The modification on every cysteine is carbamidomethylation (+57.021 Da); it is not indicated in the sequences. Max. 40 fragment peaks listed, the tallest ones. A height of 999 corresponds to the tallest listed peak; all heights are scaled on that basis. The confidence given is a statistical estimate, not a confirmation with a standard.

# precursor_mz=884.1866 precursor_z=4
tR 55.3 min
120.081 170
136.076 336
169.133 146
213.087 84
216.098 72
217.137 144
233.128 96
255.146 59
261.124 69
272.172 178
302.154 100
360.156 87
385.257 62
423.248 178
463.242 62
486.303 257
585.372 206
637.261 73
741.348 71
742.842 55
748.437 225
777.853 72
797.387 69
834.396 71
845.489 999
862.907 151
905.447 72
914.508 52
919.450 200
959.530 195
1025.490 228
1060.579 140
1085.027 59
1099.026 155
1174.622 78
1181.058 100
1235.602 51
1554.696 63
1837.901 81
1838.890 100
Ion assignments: 272.172 y2, 385.257 y3, 486.303 y4, 585.372 y5, 748.437 y6, 845.489 y7, 423.248 y7^2, 959.530 y8, 1060.579 y9, 1174.622 y10, 302.154 b3, 1554.696 b14, 777.853 b14^2, 834.396 b15^2, 862.907 b16^2, 1837.901 b17, 919.450 b17^2, 1025.490 b19^2, 1099.026 b20^2, 255.146 y2-17, 217.137 a2, 213.087 internal PD, 216.098 internal NT, 233.128 internal PY-28, 261.124 internal PY, 360.156 internal PDF, 637.261 internal PDFYN, 120.081 immonium F, 136.076 immonium Y, 1838.890 b17 iso1
Possible peptides:
1. LMGMGIFCHELGHALGLPDFYNTNPYVTLPR | 0.99
Formula: C161H241N41O43S3 | Measured neutral mass: 3532.717 Da

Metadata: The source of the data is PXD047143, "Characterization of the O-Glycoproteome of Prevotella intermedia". The sample comes from Prevotella intermedia ATCC 25611 = DSM 20706. Recorded for this sample: strain: ATCC 25611. Protein cleavage by trypsin. Spectra from Orbitrap Fusion Lumos.